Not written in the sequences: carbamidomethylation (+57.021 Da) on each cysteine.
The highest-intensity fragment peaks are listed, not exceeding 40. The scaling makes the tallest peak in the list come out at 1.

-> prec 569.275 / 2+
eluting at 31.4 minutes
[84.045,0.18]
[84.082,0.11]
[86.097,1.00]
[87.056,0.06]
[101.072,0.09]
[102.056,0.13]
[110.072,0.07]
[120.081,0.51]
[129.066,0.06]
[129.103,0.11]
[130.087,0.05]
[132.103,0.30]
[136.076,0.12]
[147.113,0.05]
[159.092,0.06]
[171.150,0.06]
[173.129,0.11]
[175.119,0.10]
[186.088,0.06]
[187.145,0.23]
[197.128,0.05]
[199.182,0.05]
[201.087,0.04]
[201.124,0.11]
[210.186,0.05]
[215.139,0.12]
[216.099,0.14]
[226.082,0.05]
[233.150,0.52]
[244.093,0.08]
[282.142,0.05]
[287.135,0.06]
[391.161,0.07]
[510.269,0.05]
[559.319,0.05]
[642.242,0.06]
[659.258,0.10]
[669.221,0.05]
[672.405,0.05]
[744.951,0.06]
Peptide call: TNAENEFVTI, firm
Elemental formula: C49H76N12O19 | Calculated monoisotopic mass: 1136.5350 Da | Explained intensity: 70% | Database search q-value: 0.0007 | From protein: Keratin, type II cytoskeletal 1 (KRT1, P04264) | Species: Homo sapiens | Peptide ends: one end was not made by the enzyme | Residues whose order the peaks leave open: T1-N2, E4-E6, F7-V8
Explained peaks: [(132.103, "y1"), (233.150, "y2"), (216.099, "b2"), (287.135, "b3"), (659.258, "b6"), (215.139, "y2-H2O"), (642.242, "b6-NH3"), (173.129, "internal VT-CO"), (186.088, "internal NA"), (201.087, "internal AE"), (201.124, "internal VT"), (226.082, "internal EN-H2O"), (244.093, "internal EN"), (391.161, "internal NEF"), (84.045, "immonium E-H2O"), (86.097, "immonium L/I"), (87.056, "immonium N"), (102.056, "immonium E"), (120.081, "immonium F")]

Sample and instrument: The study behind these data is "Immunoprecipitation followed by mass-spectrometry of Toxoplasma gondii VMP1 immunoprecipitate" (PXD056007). Species of origin: Toxoplasma gondii RH. The digesting enzyme was trypsin. Note that the data were acquired on Q Exactive HF with HCD fragmentation.